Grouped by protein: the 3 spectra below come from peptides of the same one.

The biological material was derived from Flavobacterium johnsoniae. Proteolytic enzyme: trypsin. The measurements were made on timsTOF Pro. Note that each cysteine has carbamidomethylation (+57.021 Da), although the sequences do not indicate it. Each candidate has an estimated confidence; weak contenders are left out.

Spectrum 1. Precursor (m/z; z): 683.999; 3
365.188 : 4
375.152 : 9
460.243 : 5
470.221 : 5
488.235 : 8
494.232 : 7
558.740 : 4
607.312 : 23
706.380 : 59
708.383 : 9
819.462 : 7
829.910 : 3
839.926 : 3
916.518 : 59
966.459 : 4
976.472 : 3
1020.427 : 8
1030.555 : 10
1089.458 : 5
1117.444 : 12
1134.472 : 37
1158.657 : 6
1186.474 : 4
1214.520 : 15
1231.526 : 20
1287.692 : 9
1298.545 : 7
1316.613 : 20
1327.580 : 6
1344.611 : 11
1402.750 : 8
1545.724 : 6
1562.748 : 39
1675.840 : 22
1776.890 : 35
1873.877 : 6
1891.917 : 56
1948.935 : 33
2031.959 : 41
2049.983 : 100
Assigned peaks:
365.188	y3
494.232	y4
607.312	y5
706.380	y6
819.462	y7
916.518	y8
1030.555	y9
1158.657	y10
1287.692	y11
1562.748	y13
1675.840	y14
1776.890	y15
1891.917	y16
1948.935	y17
375.152	b4
488.235	b5
1020.427	b9
1134.472	b10
1231.526	b11
1344.611	b12
1545.724	y13-17
829.910	y14-17(2+)
966.459	y17-17(2+)
470.221	b5-18
1117.444	b10-17
558.740	b10-18(2+)
1327.580	b12-17
460.243	a5
1316.613	a12
2049.983	prec
Match: TGDTLCDEKNPIVLESMK
Conf.: confident
Close rivals: none in contention

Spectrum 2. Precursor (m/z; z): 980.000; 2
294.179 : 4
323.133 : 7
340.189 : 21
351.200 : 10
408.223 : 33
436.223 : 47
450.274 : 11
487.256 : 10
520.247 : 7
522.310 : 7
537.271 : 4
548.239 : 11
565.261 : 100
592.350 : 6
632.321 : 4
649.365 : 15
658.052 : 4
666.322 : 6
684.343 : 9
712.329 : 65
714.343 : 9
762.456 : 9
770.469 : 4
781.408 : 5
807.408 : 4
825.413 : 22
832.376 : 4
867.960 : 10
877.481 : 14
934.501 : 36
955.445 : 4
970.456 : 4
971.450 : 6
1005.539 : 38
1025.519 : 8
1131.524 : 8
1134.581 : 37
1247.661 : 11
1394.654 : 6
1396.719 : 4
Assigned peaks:
294.179	y2
351.200	y3
450.274	y4
592.350	y6
649.365	y7
762.456	y8
877.481	y9
934.501	y10
1005.539	y11
1134.581	y12
1247.661	y13
323.133	b3
436.223	b4
565.261	b5
712.329	b6
825.413	b7
548.239	b5-17
807.408	b7-18
408.223	a4
537.271	a5
340.189	internal PIE
487.256	internal PIEF
Match: (pyro)-QNPIEFIEAGDIGAAVGFK
Conf.: confident
Close rivals: none in contention

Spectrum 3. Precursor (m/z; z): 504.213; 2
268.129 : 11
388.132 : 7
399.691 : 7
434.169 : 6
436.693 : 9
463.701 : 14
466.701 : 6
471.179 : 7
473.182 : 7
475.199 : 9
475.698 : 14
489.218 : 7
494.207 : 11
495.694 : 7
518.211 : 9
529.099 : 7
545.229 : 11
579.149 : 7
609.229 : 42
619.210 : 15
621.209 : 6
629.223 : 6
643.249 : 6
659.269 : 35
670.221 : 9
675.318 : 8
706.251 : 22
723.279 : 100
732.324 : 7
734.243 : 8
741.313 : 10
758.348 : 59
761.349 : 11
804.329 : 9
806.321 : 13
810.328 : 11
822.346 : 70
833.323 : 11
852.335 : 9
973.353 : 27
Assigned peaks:
494.207	y4
609.229	y5
723.279	y6
822.346	y7
475.698	y8(2+)
833.323	b8
706.251	y6-17
758.348	y7-64
804.329	y7-18
466.701	y8-18(2+)
268.129	b3-17
643.249	b6-18
495.694	prec-17(2+)
Match: GQVNDM(ox)GDR
Conf.: confident
Close rivals: none in contention

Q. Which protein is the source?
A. Elongation factor G (fusA, A0A1M5L9A9).

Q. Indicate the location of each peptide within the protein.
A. QNPIEFIEAGDIGAAVGFK (382-400), TGDTLCDEKNPIVLESMK (404-421), GQVNDMGDR (652-660).

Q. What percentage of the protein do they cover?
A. Coverage by residue: 46 of 718 (6%).